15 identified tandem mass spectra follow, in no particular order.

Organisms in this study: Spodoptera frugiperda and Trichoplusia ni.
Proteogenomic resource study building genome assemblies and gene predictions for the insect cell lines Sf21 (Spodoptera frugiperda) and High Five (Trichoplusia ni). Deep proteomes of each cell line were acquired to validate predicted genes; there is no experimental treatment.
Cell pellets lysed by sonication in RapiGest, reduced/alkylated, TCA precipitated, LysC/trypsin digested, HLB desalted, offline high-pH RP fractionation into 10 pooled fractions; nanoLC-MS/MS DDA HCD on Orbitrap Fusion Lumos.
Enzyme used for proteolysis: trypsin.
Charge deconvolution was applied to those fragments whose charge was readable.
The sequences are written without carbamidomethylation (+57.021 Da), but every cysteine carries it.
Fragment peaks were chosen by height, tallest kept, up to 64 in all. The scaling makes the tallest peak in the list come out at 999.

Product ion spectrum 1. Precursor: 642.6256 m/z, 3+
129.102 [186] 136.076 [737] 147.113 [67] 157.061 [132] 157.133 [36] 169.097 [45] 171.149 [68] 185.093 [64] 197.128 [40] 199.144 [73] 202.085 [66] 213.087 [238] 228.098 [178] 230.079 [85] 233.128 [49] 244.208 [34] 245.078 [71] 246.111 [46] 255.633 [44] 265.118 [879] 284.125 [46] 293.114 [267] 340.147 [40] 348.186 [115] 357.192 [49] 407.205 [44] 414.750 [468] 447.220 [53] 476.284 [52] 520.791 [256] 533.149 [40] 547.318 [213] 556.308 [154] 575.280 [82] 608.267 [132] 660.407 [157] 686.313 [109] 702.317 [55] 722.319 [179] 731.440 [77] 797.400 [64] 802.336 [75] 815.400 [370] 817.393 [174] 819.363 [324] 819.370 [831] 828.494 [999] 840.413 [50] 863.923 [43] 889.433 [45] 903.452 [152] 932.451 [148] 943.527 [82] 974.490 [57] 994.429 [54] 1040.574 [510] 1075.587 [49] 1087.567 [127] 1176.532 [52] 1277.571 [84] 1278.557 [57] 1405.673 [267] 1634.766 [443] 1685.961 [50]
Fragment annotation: y1 at 147.113; y3 at 348.186; y5 at 608.267; y6 at 722.319; y7 at 819.370; y8 at 932.451; y10 at 1176.532; y11 at 1277.571; y12 at 1405.673; y14++ at 817.393; b2 at 293.114; b8 at 994.429; y1-H2O at 129.102; y7-NH3 at 802.336; a2 at 265.118; internal-PMKTED at 702.317; immonium Y at 136.076
Best candidate: YEPMKTEDLPNMENSK
Confidence in the match: 0.99
Runners-up: n/a
Molecular formula: C81H128N20O30S2 | Monoisotopic mass: 1924.8547 Da | Precursor mass error: +0.2 ppm | From protein: Erythroid differentiation-related factor 1 (LOC113495431, A0A7E5VNQ5) | Organism: Trichoplusia ni

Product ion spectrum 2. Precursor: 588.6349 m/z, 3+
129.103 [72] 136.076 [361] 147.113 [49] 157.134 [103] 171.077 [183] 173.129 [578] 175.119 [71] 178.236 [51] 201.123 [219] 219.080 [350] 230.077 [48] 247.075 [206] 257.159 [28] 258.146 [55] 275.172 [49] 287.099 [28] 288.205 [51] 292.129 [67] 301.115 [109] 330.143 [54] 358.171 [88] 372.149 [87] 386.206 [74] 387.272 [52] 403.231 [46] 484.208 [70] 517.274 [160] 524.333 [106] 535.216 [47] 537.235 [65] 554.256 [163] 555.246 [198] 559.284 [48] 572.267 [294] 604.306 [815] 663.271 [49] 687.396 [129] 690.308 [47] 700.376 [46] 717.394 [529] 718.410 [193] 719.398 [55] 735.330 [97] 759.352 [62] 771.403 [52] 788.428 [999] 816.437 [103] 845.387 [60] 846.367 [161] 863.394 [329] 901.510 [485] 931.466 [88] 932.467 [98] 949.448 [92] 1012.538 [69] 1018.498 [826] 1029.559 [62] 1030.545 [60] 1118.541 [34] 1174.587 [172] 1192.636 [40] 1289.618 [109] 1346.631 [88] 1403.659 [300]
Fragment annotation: y1 at 147.113; y2 at 275.172; y3 at 403.231; y4 at 517.274; y5 at 604.306; y6 at 717.394; y7 at 788.428; y8 at 901.510; y9 at 1029.559; y10 at 1192.636; b2 at 201.123; b6 at 572.267; b7 at 735.330; b8 at 863.394; y1-H2O at 129.103; y2-NH3 at 258.146; y3-NH3 at 386.206; y7-NH3 at 771.403; y9-NH3 at 1012.538; b5-NH3 at 484.208; b6-H2O at 554.256; b6-NH3 at 555.246; b8-H2O at 845.387; b8-NH3 at 846.367; a2 at 173.129; internal-DN at 230.077; internal-YQ at 292.129; internal-ADN at 301.115; internal-SNQ at 330.143; internal-ADNA at 372.149; immonium Y at 136.076
Best candidate: SLADNAYQIAISNQQK
Confidence in the match: 0.99
Runners-up: n/a
Molecular formula: C75H122N22O27 | Monoisotopic mass: 1762.8850 Da | Precursor mass error: -1.2 ppm | From protein: Ubiquitin conjugation factor E4 B (LOC113507644, A0A7E5X0Y2) | Organism: Trichoplusia ni

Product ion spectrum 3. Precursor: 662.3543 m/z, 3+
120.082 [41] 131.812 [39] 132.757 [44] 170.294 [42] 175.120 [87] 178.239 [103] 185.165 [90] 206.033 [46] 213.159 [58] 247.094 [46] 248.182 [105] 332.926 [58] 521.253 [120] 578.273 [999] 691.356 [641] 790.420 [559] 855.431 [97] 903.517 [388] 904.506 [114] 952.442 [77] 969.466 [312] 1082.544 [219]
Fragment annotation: y1 at 175.120; y4 at 521.253; y5 at 578.273; y6 at 691.356; y7 at 790.420; y8 at 903.517; b8 at 855.431; b9 at 969.466; b10 at 1082.544; b9-NH3 at 952.442; internal-LV-CO at 185.165; internal-LV at 213.159
Best candidate: IDGVDQLNNILVIGMTNR
Confidence in the match: 0.90
Runners-up: n/a
Molecular formula: C84H145N25O28S | Monoisotopic mass: 1984.0412 Da | Precursor mass error: -0.0 ppm

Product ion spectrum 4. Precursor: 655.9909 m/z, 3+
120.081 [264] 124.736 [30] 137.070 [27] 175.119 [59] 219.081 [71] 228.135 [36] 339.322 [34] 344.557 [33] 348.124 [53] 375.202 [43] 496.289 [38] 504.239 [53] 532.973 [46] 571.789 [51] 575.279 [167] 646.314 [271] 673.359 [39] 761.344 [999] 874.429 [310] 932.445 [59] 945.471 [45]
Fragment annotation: y1 at 175.119; y3 at 375.202; y4 at 504.239; y5 at 575.279; y6 at 646.314; y7 at 761.344; y8 at 874.429; b2 at 219.081; b3 at 348.124; b6 at 673.359; b9 at 945.471; immonium F at 120.081
Best candidate: AM(ox)EIVLTGNFIDAAEAER
Confidence in the match: 0.99
Runners-up: n/a
Molecular formula: C84H136N22O30S | Monoisotopic mass: 1964.9513 Da | Precursor mass error: -0.2 ppm | From protein: Probable enoyl-CoA hydratase, mitochondrial (LOC113492184, A0A7E5VAL7) | Organism: Trichoplusia ni

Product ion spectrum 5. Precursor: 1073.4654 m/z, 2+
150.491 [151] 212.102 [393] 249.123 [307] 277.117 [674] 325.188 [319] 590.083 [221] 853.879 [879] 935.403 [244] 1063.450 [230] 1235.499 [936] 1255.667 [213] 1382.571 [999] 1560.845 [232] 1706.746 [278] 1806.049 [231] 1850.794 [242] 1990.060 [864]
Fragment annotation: y9 at 1063.450; y11 at 1235.499; y12 at 1382.571; y15 at 1706.746; y15++ at 853.879; y16++ at 935.403; b2 at 277.117; a2 at 249.123; internal-PN at 212.102; internal-PNI at 325.188
Best candidate: FEYPNIFGDKDGDEDQEK
Confidence in the match: 0.90
Runners-up: n/a
Molecular formula: C94H132N22O36 | Monoisotopic mass: 2144.9175 Da | Precursor mass error: -0.6 ppm | From protein: Large ribosomal subunit protein uL23m (LOC113503410, A0A7E5WKE2) | Organism: Trichoplusia ni

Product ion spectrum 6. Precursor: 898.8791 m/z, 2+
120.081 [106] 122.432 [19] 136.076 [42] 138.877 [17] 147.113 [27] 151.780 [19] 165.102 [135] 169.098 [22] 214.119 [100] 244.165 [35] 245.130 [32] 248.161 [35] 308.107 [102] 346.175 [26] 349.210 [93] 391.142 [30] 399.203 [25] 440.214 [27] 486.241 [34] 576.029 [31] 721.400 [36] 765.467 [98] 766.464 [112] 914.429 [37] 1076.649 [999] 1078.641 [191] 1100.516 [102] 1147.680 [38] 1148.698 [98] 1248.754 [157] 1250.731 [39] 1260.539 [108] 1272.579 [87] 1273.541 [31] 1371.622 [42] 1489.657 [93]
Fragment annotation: y1 at 147.113; y2 at 248.161; y3 at 349.210; y7 at 914.429; y8 at 1100.516; y9 at 1260.539; y11 at 1489.657; b2 at 308.107; b3-H2O at 391.142; immonium F at 120.081; immonium Y at 136.076
Best candidate: FCTQCWCEYLTTK
Confidence in the match: 0.99
Runners-up: n/a
Molecular formula: C78H113N19O24S3 | Monoisotopic mass: 1795.7368 Da | Precursor mass error: +3.8 ppm

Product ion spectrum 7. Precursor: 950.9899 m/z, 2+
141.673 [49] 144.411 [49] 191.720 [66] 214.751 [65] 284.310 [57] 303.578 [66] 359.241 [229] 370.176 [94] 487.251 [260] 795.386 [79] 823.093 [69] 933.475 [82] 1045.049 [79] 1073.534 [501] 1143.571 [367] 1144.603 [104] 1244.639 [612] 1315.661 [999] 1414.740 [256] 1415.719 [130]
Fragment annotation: y3 at 359.241; y12 at 1143.571; y13 at 1244.639; y14 at 1315.661; y15 at 1414.740; b6 at 487.251
Best candidate: VSSAAAVATAPGSSAQADALR
Confidence in the match: 0.90
Runners-up: n/a
Molecular formula: C78H133N25O30 | Monoisotopic mass: 1899.9650 Da | Precursor mass error: +0.1 ppm | From protein: Glypican-6 (LOC113493053, A0A7E5VEE9) | Organism: Trichoplusia ni

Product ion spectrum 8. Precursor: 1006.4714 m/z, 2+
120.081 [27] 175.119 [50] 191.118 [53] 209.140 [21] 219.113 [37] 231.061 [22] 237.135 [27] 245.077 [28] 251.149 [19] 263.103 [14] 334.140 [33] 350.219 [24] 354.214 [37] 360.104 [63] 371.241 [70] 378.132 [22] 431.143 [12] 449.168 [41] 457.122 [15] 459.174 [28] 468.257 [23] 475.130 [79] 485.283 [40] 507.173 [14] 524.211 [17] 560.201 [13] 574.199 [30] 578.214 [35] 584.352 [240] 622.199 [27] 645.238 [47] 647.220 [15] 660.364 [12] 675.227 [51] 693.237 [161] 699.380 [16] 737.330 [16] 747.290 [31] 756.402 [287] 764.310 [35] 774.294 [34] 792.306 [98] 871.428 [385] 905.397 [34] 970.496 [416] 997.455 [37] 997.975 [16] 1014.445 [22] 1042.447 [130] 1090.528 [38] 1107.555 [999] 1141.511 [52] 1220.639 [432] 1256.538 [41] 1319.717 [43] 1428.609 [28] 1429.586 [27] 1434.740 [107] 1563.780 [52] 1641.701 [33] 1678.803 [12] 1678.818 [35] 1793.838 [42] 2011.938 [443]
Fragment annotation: y1 at 175.119; y3 at 371.241; y4 at 485.283; y5 at 584.352; y6 at 699.380; y7 at 756.402; y8 at 871.428; y9 at 970.496; y10 at 1107.555; y11 at 1220.639; y12 at 1319.717; y12++ at 660.364; y13 at 1434.740; y14 at 1563.780; y15 at 1678.803; y16 at 1793.838; b2 at 219.113; b3 at 334.140; b4 at 449.168; b5 at 578.214; b6 at 693.237; b7 at 792.306; b8 at 905.397; b9 at 1042.447; b10 at 1141.511; b11 at 1256.538; b15 at 1641.701; y3-NH3 at 354.214; y4-NH3 at 468.257; y10-NH3 at 1090.528; b5-H2O at 560.201; b6-H2O at 675.227; b7-H2O at 774.294; a2 at 191.118; a7 at 764.310; precursor at 2011.938; internal-HV-CO at 209.140; internal-DD at 231.061; internal-HV at 237.135; internal-DE at 245.077; internal-IH at 251.149; internal-FD at 263.103; internal-VIH at 350.219; internal-DDE at 360.104; internal-FDD at 378.132; internal-DEDV at 459.174; internal-DDED at 475.130; internal-FDDE at 507.173; immonium F at 120.081
Best candidate: AFDDEDVIHVDGDVNPVR
Confidence in the match: 0.99
Runners-up: n/a
Molecular formula: C86H130N24O32 | Monoisotopic mass: 2010.9283 Da | Precursor mass error: -0.0 ppm

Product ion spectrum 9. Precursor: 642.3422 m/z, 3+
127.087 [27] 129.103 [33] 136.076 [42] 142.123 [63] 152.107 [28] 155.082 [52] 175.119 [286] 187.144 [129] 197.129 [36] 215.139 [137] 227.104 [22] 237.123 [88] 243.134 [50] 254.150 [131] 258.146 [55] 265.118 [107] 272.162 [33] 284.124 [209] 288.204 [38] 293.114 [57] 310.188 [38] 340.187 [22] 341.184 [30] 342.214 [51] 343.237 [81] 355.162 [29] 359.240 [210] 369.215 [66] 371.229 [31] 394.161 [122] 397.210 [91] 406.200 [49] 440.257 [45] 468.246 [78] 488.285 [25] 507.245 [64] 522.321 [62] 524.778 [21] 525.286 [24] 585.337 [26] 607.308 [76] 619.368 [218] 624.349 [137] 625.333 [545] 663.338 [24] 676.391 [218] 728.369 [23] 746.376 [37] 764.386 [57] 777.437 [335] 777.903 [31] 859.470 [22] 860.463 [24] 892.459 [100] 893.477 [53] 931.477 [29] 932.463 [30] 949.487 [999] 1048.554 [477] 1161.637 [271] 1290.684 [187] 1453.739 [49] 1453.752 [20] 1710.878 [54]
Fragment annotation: y1 at 175.119; y2 at 288.204; y4 at 522.321; y5 at 619.368; y5++ at 310.188; y6 at 676.391; y7 at 777.437; y8 at 892.459; y9 at 949.487; y10 at 1048.554; y10++ at 524.778; y11 at 1161.637; y12 at 1290.684; y13 at 1453.739; y14++ at 777.903; y16 at 1710.878; b2 at 215.139; b3 at 272.162; b4 at 371.229; b7 at 764.386; y9-H2O at 931.477; y9-NH3 at 932.463; b2-H2O at 197.129; b3-H2O at 254.150; b7-H2O at 746.376; a2 at 187.144; a4 at 343.237; internal-GP-CO at 127.087; internal-GP at 155.082; internal-TY-CO at 237.123; internal-EL at 243.134; internal-TGV at 258.146; internal-TY at 265.118; internal-YE at 293.114; internal-TYE at 394.161; internal-YEL at 406.200; internal-TYEL at 507.245; immonium Y at 136.076
Best candidate: LTGVTYELVGDTGPPHLR
Confidence in the match: 0.99
Runners-up: n/a
Molecular formula: C86H137N23O27 | Monoisotopic mass: 1924.0054 Da | Precursor mass error: -0.3 ppm | From protein: RISC-loading complex subunit tarbp2-like isoform X1 (LOC113508570, A0A7E5X506) | Organism: Trichoplusia ni

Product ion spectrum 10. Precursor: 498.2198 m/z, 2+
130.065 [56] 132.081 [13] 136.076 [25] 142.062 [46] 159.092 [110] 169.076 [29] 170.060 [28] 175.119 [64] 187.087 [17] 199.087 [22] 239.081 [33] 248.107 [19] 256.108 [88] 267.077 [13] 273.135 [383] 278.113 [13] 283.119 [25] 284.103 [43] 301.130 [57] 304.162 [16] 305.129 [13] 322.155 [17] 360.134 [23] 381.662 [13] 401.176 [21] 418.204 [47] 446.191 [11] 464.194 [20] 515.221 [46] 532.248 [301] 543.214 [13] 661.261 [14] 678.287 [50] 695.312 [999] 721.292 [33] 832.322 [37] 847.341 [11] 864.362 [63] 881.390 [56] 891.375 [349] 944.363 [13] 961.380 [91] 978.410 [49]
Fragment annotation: y1 at 175.119; y2 at 304.162; y3 at 418.204; y4 at 532.248; y5 at 695.312; y6 at 881.390; b2 at 301.130; b3 at 464.194; y3-NH3 at 401.176; y4-NH3 at 515.221; y5-NH3 at 678.287; y6-NH3 at 864.362; b2-H2O at 283.119; b2-NH3 at 284.103; a2 at 273.135; internal-YN at 278.113; immonium Y at 136.076; immonium W at 159.092
Best candidate: NWYNNER
Confidence in the match: 0.99
Runners-up: n/a
Molecular formula: C43H58N14O14 | Monoisotopic mass: 994.4257 Da | Precursor mass error: -0.6 ppm

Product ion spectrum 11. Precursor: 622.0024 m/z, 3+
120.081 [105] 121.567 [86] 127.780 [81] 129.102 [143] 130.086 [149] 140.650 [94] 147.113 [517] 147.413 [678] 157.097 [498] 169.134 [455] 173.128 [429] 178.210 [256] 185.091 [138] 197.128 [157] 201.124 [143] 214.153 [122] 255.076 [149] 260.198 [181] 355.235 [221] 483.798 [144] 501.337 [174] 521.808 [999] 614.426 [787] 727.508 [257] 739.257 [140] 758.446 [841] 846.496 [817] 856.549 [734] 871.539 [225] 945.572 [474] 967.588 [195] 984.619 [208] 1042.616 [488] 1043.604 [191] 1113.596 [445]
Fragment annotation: y1 at 147.113; y2 at 260.198; y4 at 501.337; y5 at 614.426; y6 at 727.508; y7 at 856.549; y8 at 984.619; b2 at 185.091; y1-H2O at 129.102; y1-NH3 at 130.086; y8-NH3 at 967.588; y8-H2O++ at 483.798; a2 at 157.097; internal-ILQ at 355.235
Best candidate: SPTSHNQQQEILQILK
Confidence in the match: 0.99
Runners-up: n/a
Molecular formula: C80H134N24O27 | Monoisotopic mass: 1862.9850 Da | Precursor mass error: +0.2 ppm

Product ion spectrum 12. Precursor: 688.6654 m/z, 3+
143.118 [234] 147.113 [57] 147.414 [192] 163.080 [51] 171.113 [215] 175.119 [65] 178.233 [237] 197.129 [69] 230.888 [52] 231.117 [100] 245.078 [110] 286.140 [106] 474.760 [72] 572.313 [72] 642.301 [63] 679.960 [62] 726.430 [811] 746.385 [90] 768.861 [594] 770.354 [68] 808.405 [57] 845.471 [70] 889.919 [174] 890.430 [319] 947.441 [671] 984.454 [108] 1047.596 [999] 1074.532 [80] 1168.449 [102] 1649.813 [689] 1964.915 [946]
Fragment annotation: y1 at 175.119; y6 at 726.430; y12++ at 768.861; y13 at 1649.813; y15++ at 947.441; y16 at 1964.915; b2 at 171.113; b3 at 286.140; a2 at 143.118; internal-DE at 245.078
Best candidate: VADELSECYRDPNLLNR
Confidence in the match: 0.90
Runners-up: n/a
Molecular formula: C86H138N26O31S | Monoisotopic mass: 2062.9742 Da | Precursor mass error: +0.1 ppm | From protein: Uncharacterized protein LOC113497022 (LOC113497022, A0A7E5VV90) | Organism: Trichoplusia ni

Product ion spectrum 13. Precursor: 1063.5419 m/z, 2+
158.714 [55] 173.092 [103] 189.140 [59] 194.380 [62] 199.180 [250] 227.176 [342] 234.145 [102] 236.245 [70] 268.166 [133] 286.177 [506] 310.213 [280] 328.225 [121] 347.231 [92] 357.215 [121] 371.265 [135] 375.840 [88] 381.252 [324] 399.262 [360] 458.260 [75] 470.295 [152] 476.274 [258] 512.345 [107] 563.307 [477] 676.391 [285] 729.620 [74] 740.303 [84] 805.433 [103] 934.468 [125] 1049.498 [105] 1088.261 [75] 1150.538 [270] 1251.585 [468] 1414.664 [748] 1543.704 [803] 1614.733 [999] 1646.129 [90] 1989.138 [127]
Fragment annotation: y2 at 234.145; y3 at 347.231; y4 at 476.274; y5 at 563.307; y6 at 676.391; y7 at 805.433; y8 at 934.468; y9 at 1049.498; y10 at 1150.538; y11 at 1251.585; y12 at 1414.664; y13 at 1543.704; y14 at 1614.733; b2 at 227.176; b3 at 328.225; b4 at 399.262; b5 at 512.345; y4-H2O at 458.260; b3-H2O at 310.213; b4-H2O at 381.252; a2 at 199.180; a4 at 371.265; internal-TA at 173.092; internal-LTA-H2O at 268.166; internal-LTA at 286.177; internal-TALA at 357.215
Best candidate: ILTALAEYTTDEEISELSK
Confidence in the match: 0.99
Runners-up: n/a
Molecular formula: C93H152N20O36 | Monoisotopic mass: 2125.0678 Da | Precursor mass error: +0.7 ppm

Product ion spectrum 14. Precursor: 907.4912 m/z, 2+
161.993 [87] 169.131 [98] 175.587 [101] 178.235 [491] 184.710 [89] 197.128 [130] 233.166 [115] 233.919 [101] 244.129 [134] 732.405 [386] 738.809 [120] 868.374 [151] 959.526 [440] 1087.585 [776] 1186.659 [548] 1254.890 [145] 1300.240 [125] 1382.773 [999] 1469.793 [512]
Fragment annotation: y7 at 732.405; y9 at 959.526; y10 at 1087.585; y11 at 1186.659; y13 at 1382.773; y14 at 1469.793; internal-PV at 197.128; internal-GVS at 244.129
Best candidate: STGVSPVVQNISTAIANR
Confidence in the match: 0.90
Runners-up: n/a
Molecular formula: C76H132N24O27 | Monoisotopic mass: 1812.9694 Da | Precursor mass error: -0.8 ppm

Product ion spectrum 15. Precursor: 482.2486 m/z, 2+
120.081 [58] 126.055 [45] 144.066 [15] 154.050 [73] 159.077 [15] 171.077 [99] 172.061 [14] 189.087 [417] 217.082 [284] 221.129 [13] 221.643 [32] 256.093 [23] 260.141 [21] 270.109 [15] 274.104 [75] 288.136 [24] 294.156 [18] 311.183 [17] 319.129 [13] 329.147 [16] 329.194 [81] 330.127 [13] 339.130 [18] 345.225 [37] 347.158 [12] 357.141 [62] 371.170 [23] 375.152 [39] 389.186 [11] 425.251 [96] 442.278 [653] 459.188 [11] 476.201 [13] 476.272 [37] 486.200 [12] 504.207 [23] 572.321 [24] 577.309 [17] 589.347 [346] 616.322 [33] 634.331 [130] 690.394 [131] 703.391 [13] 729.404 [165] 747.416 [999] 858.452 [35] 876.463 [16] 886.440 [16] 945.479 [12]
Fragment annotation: y3 at 345.225; y4 at 442.278; y4++ at 221.643; y5 at 589.347; y6 at 690.394; y7 at 747.416; y8 at 876.463; b2 at 217.082; b3 at 274.104; b4 at 375.152; y4-NH3 at 425.251; y5-NH3 at 572.321; y7-H2O at 729.404; y8-H2O at 858.452; b3-H2O at 256.093; b4-H2O at 357.141; b5-H2O at 504.207; a2 at 189.087; a4 at 347.158; internal-GT at 159.077; internal-PGR at 311.183; immonium F at 120.081
Best candidate: SEGTFPGRI
Confidence in the match: 0.99
Runners-up: n/a
Molecular formula: C42H66N12O14 | Monoisotopic mass: 962.4821 Da | Precursor mass error: +0.5 ppm | From protein: Cytochrome c oxidase subunit (LOC113498088, A0A7E5VZU1) | Organism: Trichoplusia ni